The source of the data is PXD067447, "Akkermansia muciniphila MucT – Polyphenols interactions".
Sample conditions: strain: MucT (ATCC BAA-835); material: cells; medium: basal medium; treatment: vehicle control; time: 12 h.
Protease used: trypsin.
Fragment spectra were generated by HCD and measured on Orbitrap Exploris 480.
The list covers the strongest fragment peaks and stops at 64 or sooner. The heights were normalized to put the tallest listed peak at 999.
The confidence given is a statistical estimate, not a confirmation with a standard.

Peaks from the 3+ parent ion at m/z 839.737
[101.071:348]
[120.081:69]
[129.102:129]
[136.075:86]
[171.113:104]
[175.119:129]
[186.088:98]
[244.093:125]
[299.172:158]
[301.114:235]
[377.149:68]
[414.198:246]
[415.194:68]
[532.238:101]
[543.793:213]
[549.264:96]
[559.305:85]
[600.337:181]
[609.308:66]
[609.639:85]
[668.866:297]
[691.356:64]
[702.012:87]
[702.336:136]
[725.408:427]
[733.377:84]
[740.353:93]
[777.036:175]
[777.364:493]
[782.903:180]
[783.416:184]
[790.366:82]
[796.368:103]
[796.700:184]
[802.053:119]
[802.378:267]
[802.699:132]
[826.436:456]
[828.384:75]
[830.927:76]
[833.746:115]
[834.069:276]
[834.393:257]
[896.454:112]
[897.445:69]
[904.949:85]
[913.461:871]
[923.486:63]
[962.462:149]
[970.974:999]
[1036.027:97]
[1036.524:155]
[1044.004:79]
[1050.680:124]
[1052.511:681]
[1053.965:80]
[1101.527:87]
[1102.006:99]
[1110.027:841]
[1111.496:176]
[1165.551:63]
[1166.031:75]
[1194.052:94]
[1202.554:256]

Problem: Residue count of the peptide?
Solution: It contains 21 residues.

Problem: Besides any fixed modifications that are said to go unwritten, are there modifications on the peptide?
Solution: The answer is yes: propionamide on C7.

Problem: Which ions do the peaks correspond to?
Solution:
y1 +R: 175.12
y4 +PTW: 559.31
y9++: 543.79
y10++ +L: 600.34
y11++ +H: 668.87
y12++ +I: 725.41
y14++ +SD: 826.44
y15++ +C[Propionamide]: 913.46
y16++ +D: 970.97
y17++ +Y: 1052.51
y18++ +D: 1110.03
y18+++: 740.35
y20++ +GQ: 1202.55
b2 +LG: 171.11
b3 +Q: 299.17
b4 +D: 414.20
y15-NH3++: 904.95
y16-NH3++: 962.46
y20-NH3++: 1194.05
precursor-NH3+++: 834.07
int(GQ): 186.09
int(QD): 244.09
int(GQD): 301.11
immonium Q: 101.07
immonium Y: 136.08

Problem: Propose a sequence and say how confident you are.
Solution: LGQDYDC[Propionamide]SDIHLAVNSRPTWR, good